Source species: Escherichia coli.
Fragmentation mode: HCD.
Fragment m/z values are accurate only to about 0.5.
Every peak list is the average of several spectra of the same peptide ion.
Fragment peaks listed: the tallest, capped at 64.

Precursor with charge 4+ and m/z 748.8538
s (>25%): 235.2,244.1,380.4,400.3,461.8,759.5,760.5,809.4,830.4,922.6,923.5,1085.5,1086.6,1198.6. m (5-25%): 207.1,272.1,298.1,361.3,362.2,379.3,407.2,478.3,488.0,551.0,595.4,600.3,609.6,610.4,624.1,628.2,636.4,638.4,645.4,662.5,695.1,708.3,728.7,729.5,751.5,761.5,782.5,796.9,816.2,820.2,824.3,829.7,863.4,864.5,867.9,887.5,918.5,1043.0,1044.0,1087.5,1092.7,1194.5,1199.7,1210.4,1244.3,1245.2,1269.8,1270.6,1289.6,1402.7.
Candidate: GDAYVTSDVGQHQM[+15.9949]FAALYYPFDKPR [secure]
Mods: oxidation on M14
Chemical formula: C136H194N34O41S
Theoretical neutral mass: 2991.3861 Da
Matched intensity: 49%
Residues the ladder does not order: G1-A3, T6-D8, G10-A16, F22-D23, P25-R26
Fragment annotation:
m/z 272.1: y2
m/z 400.3: y3
m/z 662.5: y5
m/z 759.5: y6
m/z 380.4: y6++
m/z 922.6: y7
m/z 461.8: y7++
m/z 1085.5: y8
m/z 1198.6: y9
m/z 1269.8: y10
m/z 1043.0: y17++
m/z 1092.7: y18++
m/z 1244.3: y21++
m/z 244.1: b3
m/z 407.2: b4
m/z 809.4: b8
m/z 478.3: a5
m/z 760.5: y6 isotope
m/z 923.5: y7 isotope
m/z 1086.6: y8 isotope
m/z 1199.7: y9 isotope